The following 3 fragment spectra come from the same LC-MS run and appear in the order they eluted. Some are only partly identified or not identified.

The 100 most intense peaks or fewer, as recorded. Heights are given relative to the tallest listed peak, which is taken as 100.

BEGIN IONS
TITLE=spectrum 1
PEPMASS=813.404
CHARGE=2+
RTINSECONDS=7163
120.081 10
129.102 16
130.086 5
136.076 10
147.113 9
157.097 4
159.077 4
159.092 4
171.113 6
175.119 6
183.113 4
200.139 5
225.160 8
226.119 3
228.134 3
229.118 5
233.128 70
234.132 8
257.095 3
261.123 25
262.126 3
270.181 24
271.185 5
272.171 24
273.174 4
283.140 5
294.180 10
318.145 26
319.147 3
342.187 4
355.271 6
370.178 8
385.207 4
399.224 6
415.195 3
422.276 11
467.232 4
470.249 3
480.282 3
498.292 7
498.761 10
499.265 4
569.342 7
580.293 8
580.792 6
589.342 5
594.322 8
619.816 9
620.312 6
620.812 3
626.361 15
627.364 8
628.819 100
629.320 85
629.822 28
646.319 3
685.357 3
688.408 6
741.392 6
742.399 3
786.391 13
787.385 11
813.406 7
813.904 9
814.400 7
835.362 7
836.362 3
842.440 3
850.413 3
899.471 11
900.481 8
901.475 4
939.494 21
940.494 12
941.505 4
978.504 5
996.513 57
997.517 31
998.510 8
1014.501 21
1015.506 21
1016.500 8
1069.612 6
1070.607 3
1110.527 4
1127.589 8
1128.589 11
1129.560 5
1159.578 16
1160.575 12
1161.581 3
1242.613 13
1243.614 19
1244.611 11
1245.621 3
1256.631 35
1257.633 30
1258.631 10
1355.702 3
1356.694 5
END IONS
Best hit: C(pyrocam)LIPYGPTFGDKFK (prob. 75%)
Precursor neutral mass: 1624.793 Da
Explained peaks:
  628.819 y11 2+
  629.320 y11 2+ isotope
  233.128 internal-PY-CO
  996.513 y9
  1256.631 y11
  997.517 y9 isotope
  1257.633 y11 isotope
  629.822 y11 2+ 2nd isotope
  318.145 internal-PYG
  261.123 internal-PY
  939.494 y8
  1159.578 y10
  129.102 y1-H2O
  940.494 y8 isotope
  1160.575 y10 isotope
  422.276 y3
  294.180 y2
  1258.631 y11 2nd isotope
  120.081 immonium F
  136.076 immonium Y
  498.761 y9 2+
  813.904 precursor 2+ isotope
  619.816 y11-H2O 2+
  147.113 y1
  580.293 y10 2+
  370.178 b3
  234.132 internal-PY-CO isotope
  594.322 y5
  813.406 precursor 2+
  814.400 precursor 2+ 2nd isotope
  620.312 y11-H2O 2+ isotope
  741.392 y6
  580.792 y10 2+ isotope
  130.086 y1-NH3
  978.504 y9-H2O
  499.265 y9 2+ isotope
  941.505 y8 2nd isotope
  342.187 a3
  467.232 b4
  842.440 y7
  1161.581 y10 2nd isotope
  262.126 internal-PY isotope
  319.147 internal-PYG isotope
  685.357 y12 2+
  646.319 internal-PTFGDK
  257.095 b2
  470.249 y8 2+
  620.812 y11-H2O 2+ 2nd isotope
  415.195 internal-PYGP
  742.399 y6 isotope

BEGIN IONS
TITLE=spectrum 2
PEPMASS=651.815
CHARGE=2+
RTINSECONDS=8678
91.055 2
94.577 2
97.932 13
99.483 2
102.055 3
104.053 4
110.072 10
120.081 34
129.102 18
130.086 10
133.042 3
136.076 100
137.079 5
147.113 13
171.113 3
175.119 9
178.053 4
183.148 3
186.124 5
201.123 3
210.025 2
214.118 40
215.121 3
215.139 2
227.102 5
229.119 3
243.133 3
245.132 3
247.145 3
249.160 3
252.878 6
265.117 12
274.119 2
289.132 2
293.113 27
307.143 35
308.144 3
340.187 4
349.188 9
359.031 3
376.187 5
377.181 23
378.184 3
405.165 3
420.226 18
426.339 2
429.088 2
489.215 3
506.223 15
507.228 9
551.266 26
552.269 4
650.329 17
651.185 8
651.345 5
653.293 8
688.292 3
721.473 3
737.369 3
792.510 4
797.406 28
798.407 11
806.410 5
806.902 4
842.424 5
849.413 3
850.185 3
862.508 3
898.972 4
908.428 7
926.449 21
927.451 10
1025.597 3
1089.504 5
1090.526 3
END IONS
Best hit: (carb)-GLYEFVMLC(cam)K (prob. 90%)
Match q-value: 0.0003 | Protein match: Hsp70-interacting protein N-terminal domain-containing protein (NEMVEDRAFT_v1g79755, A7RFM8) | Location: 13-22 | Precursor neutral mass: 1301.615 Da
Explained peaks:
  136.076 immonium Y
  214.118 b2
  307.143 y2
  120.081 immonium F
  797.406 y6
  293.113 internal-YE
  551.266 y4
  377.181 b3
  926.449 y7
  129.102 y1-H2O
  420.226 y3
  506.223 b4
  147.113 y1
  265.117 internal-YE-CO
  798.407 y6 isotope
  130.086 y1-NH3
  927.451 y7 isotope
  507.228 internal-EFVM
  349.188 a3
  908.428 y7-H2O
  137.079 immonium Y isotope
  1089.504 y8
  186.124 a2
  376.187 internal-EFV
  104.053 immonium M
  552.269 y4 isotope
  378.184 internal-FVM
  215.121 b2 isotope
  102.055 immonium E
  245.132 internal-ML
  247.145 internal-FV
  405.165 internal-MLC(cam)
  133.042 immonium C(cam)
  308.144 y2 isotope
  274.119 internal-LC(cam)
  289.132 y2-H2O

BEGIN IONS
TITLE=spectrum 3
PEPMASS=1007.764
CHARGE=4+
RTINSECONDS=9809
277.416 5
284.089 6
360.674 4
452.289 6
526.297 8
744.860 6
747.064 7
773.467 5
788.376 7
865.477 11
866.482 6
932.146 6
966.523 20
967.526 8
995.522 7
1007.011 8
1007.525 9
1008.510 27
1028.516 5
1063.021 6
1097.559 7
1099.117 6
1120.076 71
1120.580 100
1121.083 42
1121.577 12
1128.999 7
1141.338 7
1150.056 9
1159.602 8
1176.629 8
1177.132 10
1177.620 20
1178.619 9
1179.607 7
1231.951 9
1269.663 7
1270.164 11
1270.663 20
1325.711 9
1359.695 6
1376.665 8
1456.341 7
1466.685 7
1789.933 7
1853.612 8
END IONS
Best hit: LKTFYEYATELESVLPQLLHALC(cam)AGPDTPIEHLEK via the M+2 peak (prob. 90%)
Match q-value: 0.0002 | Precursor neutral mass: 4027.027 Da (M+2 peak)
Explained peaks:
  1120.580 y20 2+ isotope
  1120.076 y20 2+
  1121.083 y20 2+ 2nd isotope
  1270.663 y23 2+ 2nd isotope
  966.523 y8
  1121.577 y20 2+ 3rd isotope
  865.477 y7
  1270.164 y23 2+ isotope
  1177.132 y21 2+ isotope
  1176.629 y21 2+
  967.526 y8 isotope
  526.297 y4
  747.064 y20 3+
  1269.663 y23 2+
  1466.685 y13
  788.376 b13 2+
  1179.607 y31 3+
  866.482 y7 isotope
  744.860 b12 2+
  1359.695 b11
  1063.021 y19-NH3 2+
  452.289 internal-LPQL

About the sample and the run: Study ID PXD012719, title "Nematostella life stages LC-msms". Taxonomy: Nematostella vectensis. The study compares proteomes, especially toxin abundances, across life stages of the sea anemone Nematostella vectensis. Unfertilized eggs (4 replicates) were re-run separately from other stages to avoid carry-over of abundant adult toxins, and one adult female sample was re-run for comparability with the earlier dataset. The digesting enzyme was trypsin. The measurements used Q Exactive as the mass spectrometer and HCD for fragmentation.